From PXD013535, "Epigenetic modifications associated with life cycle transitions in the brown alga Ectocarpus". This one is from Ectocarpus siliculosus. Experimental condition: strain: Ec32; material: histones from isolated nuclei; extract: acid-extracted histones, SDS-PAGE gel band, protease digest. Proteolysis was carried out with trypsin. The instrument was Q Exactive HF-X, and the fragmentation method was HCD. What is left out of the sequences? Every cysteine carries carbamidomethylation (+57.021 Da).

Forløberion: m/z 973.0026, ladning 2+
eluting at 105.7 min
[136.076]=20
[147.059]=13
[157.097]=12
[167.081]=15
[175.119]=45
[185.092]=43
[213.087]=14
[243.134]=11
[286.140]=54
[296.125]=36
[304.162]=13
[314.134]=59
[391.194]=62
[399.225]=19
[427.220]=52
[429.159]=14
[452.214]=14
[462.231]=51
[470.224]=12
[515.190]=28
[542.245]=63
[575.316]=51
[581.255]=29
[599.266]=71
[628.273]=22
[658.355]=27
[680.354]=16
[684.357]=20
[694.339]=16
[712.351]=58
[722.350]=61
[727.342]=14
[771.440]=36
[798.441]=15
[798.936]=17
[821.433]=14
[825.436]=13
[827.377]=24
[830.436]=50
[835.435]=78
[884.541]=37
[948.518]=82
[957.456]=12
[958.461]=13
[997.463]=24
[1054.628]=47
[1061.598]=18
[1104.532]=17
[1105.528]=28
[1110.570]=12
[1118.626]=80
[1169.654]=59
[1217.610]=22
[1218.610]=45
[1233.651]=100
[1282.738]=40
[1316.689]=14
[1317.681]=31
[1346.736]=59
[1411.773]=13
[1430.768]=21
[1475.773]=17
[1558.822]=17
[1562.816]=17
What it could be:
* LGDPSELDGLLLM(+15.99)LASER [0.99]
Modified residues: oxidation on M13; Theoretical neutral mass: 1943.9874 Da; Share of listed intensity explained: 81%; Protein match: 2,3-dihydro-2,3-dihydroxybenzoate dehydrogenase (mxcC, D8LFB6); Taxon: Ectocarpus siliculosus; Precursor neutral mass: 1943.991 Da
Interpreted peaks: 157.097 [internal-PS-CO], 167.081 [internal-PS-H2O], 175.119 [y1], 185.092 [internal-PS], 213.087 [internal-DP], 243.134 [internal-EL], 286.140 [b3], 296.125 [internal-PSE-H2O], 304.162 [y2], 314.134 [internal-PSE], 391.194 [y3], 399.225 [internal-LDGL], 427.220 [internal-PSEL], 429.159 [internal-DPSE], 452.214 [b5-H2O], 462.231 [y4], 470.224 [b5], 542.245 [internal-PSELD], 575.316 [y5], 581.255 [b6-H2O], 599.266 [b6], 658.355 [y6-CH4SO], 684.357 [a7], 694.339 [b7-H2O], 712.351 [b7], 722.350 [y6], 771.440 [y7-CH4SO], 798.441 [y15-CH4SO 2+], 798.936 [y15-CH4SO 2+ M+1], 821.433 [y15-H2O 2+], 827.377 [b8], 830.436 [y15 2+], 835.435 [y7], 948.518 [y8], 1054.628 [y10-CH4SO], 1061.598 [y9], 1110.570 [b11], 1118.626 [y10], 1169.654 [y11-CH4SO], 1233.651 [y11], 1282.738 [y12-CH4SO], 1346.736 [y12], 1411.773 [y13-CH4SO], 1475.773 [y13], 1562.816 [y14]